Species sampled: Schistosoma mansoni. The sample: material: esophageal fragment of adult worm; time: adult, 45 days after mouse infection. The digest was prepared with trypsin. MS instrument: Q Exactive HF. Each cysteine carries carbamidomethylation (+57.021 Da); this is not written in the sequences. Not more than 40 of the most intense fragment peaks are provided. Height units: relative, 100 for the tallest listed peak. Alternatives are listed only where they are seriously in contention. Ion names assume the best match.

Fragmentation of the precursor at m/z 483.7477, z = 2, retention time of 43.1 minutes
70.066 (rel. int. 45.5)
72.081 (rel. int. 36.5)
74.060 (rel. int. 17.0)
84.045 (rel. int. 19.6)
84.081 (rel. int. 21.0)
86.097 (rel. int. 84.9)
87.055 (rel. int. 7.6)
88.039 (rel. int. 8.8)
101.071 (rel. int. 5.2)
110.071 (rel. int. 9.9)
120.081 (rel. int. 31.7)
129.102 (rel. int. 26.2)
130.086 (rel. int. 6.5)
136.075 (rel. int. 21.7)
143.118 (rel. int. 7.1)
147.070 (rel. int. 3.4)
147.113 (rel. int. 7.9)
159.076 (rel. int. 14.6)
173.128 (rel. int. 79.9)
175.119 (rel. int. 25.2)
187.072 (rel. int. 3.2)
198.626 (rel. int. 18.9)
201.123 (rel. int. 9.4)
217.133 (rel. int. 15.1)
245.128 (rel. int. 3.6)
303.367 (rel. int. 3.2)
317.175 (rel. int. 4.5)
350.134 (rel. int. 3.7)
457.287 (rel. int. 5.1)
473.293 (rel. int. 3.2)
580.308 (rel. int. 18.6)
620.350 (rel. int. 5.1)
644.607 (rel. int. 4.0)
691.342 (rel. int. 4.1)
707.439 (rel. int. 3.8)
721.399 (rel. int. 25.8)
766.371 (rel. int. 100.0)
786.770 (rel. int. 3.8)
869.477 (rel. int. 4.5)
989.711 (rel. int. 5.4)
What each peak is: 84.045 E-H2O immonium; 86.097 L/I immonium; 136.075 Y immonium; 159.076 internal-GE-CO; 173.128 a2; 175.119 y1; 187.072 internal-GE; 201.123 b2; 350.134 internal-GEY; 580.308 y4; 691.342 y5-H2O; 766.371 y6
Leading candidate: SLGEYLER
Certainty: high
Lower-ranked matches: none in contention
Formula: C42H67N11O15 | Calculated monoisotopic mass: 965.4818 Da | Precursor mass error: -1.0 ppm | Matched intensity: 53% | Cleavages seen: 3 of 7 | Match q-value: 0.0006 | Neutral mass: 965.481 Da | Order not fixed by the main ion series: S1-L2, G3-E4, Y5-E7